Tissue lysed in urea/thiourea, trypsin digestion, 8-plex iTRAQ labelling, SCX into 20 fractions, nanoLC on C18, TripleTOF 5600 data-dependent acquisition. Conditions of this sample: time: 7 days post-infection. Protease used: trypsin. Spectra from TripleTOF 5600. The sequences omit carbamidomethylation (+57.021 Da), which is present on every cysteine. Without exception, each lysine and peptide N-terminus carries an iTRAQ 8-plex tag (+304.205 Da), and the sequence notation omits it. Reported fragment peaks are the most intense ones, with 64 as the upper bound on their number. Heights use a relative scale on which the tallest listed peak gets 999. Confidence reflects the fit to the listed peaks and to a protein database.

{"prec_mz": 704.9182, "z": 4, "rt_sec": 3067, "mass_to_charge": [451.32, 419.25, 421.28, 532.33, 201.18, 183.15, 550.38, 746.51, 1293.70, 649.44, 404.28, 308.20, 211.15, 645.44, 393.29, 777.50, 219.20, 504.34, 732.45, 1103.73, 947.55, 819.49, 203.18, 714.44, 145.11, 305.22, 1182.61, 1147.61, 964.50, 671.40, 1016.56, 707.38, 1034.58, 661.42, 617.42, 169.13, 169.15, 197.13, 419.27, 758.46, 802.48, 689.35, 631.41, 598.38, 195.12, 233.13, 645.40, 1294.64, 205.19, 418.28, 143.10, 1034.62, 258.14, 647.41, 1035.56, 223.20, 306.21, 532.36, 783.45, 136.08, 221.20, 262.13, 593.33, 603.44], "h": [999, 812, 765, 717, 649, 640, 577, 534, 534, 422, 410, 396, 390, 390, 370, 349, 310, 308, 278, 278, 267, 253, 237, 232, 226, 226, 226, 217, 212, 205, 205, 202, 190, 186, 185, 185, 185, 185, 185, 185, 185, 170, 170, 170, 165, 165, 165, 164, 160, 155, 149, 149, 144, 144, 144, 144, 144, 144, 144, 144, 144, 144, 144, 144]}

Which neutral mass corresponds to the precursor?
First m/z − 1.00728, then × 4: 2815.644 Da.

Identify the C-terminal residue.
Lysine, symbol K.

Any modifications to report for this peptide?
The answer is no.

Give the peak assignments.
451.32 y1 +K; 550.38 y2 +V; 649.44 y3 +V; 746.51 y4 +P; 1103.73 y7 +PLF; 419.25 b1 +N; 532.33 b2 +I; 732.45 b4 +LS; 819.49 b5 +S; 947.55 b6 +Q; 1034.58 b7 +S; 1293.70 b9 +MQ; 714.44 b4-H2O; 1016.56 b7-H2O; 1147.61 b8-H2O; 504.34 a2; 617.42 a3; 308.20 PPI internal; 421.28 PPII internal; 631.41 PPIIPL internal

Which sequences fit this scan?
NILSSQSMQPPIIPLFPVVK, 99%

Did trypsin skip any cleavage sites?
No, none.

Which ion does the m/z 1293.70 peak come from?
The ion at m/z 1293.70 is b9, corresponding to the first 9 residues (NILSSQSMQ), charge 1+.